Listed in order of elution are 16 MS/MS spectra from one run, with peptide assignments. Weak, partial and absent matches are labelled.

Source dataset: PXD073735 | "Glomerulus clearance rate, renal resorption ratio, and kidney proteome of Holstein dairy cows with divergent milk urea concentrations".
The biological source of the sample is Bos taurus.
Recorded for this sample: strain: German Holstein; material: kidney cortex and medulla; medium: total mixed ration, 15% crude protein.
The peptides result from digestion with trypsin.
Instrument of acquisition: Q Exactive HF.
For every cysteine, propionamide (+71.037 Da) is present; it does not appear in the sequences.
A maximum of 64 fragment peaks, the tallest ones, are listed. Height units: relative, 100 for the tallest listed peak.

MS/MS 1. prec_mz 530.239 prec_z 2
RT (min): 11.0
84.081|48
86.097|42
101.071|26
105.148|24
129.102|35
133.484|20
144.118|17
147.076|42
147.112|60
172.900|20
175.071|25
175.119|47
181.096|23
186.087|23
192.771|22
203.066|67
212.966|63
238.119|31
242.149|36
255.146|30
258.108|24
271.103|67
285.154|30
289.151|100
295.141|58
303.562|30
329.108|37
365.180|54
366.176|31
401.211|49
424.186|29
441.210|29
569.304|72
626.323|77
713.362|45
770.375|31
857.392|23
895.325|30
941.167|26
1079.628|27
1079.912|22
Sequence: unassigned

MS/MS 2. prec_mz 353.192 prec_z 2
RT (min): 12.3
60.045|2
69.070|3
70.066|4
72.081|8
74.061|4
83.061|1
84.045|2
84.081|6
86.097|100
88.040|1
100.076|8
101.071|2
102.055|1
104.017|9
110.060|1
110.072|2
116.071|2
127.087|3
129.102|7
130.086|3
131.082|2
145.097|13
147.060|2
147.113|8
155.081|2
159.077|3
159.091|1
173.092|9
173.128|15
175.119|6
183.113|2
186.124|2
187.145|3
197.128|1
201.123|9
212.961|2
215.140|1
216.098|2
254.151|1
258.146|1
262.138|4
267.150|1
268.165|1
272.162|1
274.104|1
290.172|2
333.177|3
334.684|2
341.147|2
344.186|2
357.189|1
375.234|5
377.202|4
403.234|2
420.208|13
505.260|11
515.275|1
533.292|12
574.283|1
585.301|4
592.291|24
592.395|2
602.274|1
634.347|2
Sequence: ATLSADK (confidence 0.95)
PTMs: none | Chemical formula: C29H52N8O12 | Calculated mass: 704.3705 Da | Protein match: Complex I assembly factor ACAD9, mitochondrial (ACAD9, A0A3Q1MP25)
Peak annotations: 147.113 y1; 262.138 y2; 333.177 y3; 420.208 y4; 533.292 y5; 267.150 y5²⁺; 173.092 b2; 129.102 y1-H2O; 130.086 y1-NH3; 258.146 y5-H2O²⁺; 155.081 b2-H2O; 268.165 b3-H2O; 145.097 a2; 344.186 p-H2O²⁺; 131.082 internal SA-CO; 159.077 internal SA; 173.128 internal LS-CO; 183.113 internal LS-H2O; 187.145 internal TL-CO; 197.128 internal TL-H2O; 201.123 internal LS; 215.140 internal TL; 254.151 internal LSA-H2O; 272.162 internal LSA; 274.104 internal SAD; 60.045 imm. S; 74.061 imm. T; 84.081 imm. K-NH3; 86.097 imm. L/I; 88.040 imm. D

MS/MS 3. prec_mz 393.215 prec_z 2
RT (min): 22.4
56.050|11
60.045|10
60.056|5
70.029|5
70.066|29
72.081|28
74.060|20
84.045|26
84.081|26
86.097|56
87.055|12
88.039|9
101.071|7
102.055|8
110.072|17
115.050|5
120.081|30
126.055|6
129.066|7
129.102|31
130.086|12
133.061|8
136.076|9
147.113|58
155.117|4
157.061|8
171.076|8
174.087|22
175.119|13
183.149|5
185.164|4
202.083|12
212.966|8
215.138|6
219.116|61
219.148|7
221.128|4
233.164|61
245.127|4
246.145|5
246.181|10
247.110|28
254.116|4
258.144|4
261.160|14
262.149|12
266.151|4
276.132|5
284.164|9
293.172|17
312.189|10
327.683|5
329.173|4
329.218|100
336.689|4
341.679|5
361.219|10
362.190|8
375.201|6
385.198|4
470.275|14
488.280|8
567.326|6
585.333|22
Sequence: unknown

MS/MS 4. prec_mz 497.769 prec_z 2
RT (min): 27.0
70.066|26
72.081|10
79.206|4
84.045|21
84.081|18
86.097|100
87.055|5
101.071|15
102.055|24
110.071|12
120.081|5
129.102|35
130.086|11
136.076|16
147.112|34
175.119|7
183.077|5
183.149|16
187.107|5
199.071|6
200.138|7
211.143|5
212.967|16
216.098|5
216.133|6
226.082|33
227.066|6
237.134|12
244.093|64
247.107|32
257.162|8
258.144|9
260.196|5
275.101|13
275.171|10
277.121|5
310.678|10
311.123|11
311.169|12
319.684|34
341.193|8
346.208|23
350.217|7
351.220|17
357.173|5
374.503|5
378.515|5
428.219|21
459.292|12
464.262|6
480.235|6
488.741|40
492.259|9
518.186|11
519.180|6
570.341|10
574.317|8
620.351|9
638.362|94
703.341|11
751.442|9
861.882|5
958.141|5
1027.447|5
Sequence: no peptide assigned

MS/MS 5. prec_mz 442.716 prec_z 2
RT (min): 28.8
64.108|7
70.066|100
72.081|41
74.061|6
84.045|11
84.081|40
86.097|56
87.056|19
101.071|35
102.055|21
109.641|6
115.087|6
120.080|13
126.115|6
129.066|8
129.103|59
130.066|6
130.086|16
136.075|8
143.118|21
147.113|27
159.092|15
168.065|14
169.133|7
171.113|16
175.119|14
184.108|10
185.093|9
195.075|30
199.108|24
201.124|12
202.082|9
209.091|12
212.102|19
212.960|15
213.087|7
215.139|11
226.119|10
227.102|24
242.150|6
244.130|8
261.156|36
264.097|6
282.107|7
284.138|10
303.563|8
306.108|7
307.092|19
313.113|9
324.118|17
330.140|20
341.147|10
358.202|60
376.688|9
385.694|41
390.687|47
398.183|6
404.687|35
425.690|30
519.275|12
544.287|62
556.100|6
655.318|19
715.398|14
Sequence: unidentified

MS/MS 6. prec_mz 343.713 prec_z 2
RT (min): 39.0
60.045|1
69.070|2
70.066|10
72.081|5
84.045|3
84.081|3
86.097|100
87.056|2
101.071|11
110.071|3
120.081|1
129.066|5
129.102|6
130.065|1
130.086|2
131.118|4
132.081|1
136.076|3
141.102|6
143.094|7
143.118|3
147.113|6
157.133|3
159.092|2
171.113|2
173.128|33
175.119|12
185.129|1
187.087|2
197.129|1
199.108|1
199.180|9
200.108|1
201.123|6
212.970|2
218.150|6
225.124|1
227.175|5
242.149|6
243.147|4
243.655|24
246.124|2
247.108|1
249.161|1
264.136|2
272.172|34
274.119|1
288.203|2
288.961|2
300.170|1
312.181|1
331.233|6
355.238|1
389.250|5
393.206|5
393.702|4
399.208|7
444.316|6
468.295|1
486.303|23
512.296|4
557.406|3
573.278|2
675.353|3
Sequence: VAALNAK (confidence 0.25); ILQGGAK (confidence 0.10)
Peak annotations (top candidate): 147.113 y1; 218.150 y2; 171.113 b2; 242.149 b3; 355.238 b4; 129.102 y1-H2O; 130.086 y1-NH3; 201.123 y2-NH3; 143.118 a2; 72.081 imm. V; 84.081 imm. K-NH3; 86.097 imm. L/I; 87.056 imm. N

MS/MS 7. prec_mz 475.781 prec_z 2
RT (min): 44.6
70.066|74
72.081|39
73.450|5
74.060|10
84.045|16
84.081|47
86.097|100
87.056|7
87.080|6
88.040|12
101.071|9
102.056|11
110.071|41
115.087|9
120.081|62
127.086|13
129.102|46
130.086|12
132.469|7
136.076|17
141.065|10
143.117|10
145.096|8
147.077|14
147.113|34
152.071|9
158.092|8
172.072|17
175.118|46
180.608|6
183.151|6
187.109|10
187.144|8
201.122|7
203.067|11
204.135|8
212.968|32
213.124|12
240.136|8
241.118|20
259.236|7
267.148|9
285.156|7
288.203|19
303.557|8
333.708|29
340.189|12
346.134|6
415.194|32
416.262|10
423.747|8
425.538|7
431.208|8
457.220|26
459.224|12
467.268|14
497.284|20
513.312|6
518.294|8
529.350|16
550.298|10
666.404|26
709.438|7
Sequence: NGIHLQLR (confidence 0.90)
PTMs: none | Chemical formula: C41H71N15O11 | Calculated mass: 949.5457 Da
Peak annotations: 175.118 y1; 288.203 y2; 416.262 y3; 529.350 y4; 666.404 y5; 333.708 y5²⁺; 172.072 b2; 285.156 b3; 158.092 y1-NH3; 267.148 b3-H2O; 87.056 a1; 467.268 p-NH3²⁺; 84.045 imm. Q-NH3; 86.097 imm. L/I; 101.071 imm. Q; 110.071 imm. H

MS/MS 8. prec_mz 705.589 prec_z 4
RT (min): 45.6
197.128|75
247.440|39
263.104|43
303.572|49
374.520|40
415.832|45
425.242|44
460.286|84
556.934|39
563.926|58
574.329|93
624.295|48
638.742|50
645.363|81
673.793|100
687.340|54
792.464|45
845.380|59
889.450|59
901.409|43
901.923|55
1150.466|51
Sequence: no reliable match

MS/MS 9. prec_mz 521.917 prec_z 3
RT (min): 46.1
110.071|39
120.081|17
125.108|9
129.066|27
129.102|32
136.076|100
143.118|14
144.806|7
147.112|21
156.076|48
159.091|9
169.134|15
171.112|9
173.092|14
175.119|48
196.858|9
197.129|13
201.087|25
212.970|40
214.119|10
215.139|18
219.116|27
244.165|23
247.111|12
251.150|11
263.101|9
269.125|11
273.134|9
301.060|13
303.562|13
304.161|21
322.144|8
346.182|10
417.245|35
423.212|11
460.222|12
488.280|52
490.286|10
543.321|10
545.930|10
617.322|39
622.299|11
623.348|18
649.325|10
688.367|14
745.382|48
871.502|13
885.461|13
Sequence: none found

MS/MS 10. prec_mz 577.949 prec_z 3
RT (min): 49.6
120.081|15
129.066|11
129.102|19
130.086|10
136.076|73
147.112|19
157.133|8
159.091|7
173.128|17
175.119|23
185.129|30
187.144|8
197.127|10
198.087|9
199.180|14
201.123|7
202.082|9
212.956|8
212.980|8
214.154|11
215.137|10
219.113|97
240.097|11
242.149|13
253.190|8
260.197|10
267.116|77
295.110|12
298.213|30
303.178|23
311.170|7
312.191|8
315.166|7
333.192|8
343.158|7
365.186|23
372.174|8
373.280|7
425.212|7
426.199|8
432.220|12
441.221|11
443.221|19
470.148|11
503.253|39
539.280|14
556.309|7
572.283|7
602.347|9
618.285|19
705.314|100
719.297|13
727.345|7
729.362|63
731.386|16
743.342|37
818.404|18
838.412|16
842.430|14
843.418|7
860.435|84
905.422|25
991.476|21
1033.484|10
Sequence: not identified

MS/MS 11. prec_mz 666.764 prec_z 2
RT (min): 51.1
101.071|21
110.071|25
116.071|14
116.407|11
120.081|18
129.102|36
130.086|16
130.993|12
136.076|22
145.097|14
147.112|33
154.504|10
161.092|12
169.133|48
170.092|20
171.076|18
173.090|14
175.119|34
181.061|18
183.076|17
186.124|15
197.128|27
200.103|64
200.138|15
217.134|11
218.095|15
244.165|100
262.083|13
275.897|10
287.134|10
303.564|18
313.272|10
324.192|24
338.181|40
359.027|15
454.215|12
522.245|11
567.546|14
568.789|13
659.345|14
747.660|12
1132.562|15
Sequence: not identified

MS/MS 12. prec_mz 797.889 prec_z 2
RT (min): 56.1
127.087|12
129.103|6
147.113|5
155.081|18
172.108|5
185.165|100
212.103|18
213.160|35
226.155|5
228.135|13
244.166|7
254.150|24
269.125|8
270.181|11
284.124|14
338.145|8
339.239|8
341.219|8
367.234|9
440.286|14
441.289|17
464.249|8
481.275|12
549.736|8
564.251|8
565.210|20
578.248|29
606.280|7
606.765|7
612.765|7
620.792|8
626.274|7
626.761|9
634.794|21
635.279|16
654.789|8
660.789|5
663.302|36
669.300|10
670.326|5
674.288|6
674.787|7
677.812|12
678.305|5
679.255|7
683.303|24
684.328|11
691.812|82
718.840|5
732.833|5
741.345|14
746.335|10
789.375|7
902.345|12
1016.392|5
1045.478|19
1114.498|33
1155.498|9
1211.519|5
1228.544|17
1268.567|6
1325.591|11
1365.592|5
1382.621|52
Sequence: unassigned

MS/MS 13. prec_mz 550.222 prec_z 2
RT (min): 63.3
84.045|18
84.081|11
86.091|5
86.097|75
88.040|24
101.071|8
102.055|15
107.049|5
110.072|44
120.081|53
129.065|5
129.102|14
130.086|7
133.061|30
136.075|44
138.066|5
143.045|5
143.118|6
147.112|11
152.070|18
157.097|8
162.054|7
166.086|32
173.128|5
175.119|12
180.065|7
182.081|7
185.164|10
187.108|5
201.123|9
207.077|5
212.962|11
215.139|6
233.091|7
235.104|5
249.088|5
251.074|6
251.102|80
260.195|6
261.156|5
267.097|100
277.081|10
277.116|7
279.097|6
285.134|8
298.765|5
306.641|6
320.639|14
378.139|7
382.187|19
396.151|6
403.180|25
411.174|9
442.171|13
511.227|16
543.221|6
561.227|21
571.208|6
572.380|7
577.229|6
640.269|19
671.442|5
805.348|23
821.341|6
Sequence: unknown

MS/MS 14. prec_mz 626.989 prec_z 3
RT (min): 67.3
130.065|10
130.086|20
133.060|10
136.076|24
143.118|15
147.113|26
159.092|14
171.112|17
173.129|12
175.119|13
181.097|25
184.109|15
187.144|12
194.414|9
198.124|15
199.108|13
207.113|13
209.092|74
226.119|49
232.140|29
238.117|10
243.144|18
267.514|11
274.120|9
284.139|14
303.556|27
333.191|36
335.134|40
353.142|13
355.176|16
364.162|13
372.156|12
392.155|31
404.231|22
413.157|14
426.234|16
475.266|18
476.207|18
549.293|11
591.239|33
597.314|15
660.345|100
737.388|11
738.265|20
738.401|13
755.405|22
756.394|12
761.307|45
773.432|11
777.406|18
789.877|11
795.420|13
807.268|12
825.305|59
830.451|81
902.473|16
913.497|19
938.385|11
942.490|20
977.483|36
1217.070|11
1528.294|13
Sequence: no confident match

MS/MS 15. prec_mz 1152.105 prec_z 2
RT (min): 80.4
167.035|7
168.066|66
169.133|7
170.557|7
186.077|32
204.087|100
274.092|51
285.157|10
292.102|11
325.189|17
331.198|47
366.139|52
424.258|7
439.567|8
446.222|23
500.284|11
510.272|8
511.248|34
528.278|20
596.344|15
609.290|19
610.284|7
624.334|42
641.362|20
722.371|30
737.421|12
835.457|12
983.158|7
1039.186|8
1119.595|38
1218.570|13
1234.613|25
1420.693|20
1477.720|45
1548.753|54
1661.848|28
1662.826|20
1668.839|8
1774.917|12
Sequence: no reliable match

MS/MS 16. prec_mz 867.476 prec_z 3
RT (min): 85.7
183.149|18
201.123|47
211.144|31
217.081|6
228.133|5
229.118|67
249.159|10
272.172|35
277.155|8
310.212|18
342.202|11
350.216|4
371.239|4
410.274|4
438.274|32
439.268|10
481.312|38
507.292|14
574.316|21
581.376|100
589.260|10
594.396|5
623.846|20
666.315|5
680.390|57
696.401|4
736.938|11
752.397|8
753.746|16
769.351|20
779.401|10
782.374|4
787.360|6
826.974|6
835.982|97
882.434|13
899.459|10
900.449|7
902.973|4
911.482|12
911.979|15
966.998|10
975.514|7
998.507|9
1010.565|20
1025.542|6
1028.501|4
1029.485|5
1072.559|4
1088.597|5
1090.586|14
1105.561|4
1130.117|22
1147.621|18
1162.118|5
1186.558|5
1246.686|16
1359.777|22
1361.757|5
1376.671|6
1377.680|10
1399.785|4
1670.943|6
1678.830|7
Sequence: no confident match